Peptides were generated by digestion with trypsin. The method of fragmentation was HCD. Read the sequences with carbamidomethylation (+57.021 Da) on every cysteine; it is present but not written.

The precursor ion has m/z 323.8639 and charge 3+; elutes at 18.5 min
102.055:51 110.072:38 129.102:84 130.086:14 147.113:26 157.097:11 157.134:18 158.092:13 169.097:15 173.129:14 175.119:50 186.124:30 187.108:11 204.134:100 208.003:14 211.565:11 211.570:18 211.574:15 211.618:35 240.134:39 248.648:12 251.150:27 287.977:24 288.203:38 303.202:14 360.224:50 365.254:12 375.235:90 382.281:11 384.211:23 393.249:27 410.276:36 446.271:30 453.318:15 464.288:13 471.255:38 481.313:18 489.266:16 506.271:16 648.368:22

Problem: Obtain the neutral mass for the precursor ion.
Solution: It comes to 968.570 Da, via (m/z − 1.00728) × 3.

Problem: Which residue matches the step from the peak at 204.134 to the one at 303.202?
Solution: Difference 99.068, in line with valine (V) (residue mass 99.068).

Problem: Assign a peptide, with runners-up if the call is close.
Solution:
1. KLPAAEGVGK (0.99)

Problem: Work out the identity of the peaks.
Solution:
- 102.055: Imm-E
- 129.102: y1-H2O
- 130.086: y1-NH3
- 147.113: y1
- 186.124: y2-H2O
- 187.108: y2-NH3
- 204.134: y2
- 240.134: int(PAA)
- 303.202: y3
- 360.224: y4
- 382.281: a4
- 393.249: b4-NH3
- 410.276: b4
- 453.318: a5
- 464.288: b5-NH3
- 471.255: y5-H2O
- 481.313: b5
- 489.266: y5